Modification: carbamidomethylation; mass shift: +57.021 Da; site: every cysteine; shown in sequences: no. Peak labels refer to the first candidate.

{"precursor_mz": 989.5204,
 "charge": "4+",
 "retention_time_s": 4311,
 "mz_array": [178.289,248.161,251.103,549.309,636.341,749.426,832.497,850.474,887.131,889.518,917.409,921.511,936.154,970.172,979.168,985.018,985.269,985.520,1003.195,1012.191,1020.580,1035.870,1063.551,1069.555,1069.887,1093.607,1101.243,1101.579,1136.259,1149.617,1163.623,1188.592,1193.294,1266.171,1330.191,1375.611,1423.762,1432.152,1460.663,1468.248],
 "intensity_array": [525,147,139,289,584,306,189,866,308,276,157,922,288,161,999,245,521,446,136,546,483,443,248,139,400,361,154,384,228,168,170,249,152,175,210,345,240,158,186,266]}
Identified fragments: 248.161 y2, 549.309 y5, 636.341 y6, 749.426 y7, 850.474 y8, 921.511 y9, 1020.580 y10, 1149.617 y11, 1423.762 b13, 1163.623 b21²⁺, 1330.191 b24²⁺, 887.131 b24³⁺, 936.154 b25³⁺, 1468.248 b26²⁺, 979.168 b26³⁺, 1012.191 b27³⁺, 1035.870 b28³⁺, 1069.555 b29³⁺, 1136.259 b31³⁺, 985.018 prec-H2O⁴⁺, 985.269 prec-NH3⁴⁺, 985.520 prec-NH3⁴⁺ 13C, 1069.887 b29³⁺ 13C
Plausible peptides:
* LFSTGNHPIETLLPLYHLHAAGFEFEVATISGLMTK - fairly high, 90%
Mods: none | Elemental formula: C184H280N44O51S | Precursor mass error: +3.4 ppm | Explained intensity: 70% | Cleavages seen: 11 of 35 | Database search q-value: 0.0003 | Source protein: Protein/nucleic acid deglycase HchA (hchA, Q8XB78)

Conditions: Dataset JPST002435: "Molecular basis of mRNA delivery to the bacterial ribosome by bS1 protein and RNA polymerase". Sample species: Escherichia coli. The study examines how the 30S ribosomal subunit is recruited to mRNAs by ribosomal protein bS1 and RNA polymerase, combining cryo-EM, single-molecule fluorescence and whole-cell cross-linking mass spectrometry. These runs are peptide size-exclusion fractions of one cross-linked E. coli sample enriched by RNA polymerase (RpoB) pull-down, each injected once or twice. Experimental condition: fraction: peptide SEC fraction 5. The proteins had been digested by trypsin. The measurements used Orbitrap Fusion Lumos as the mass spectrometer and HCD for fragmentation.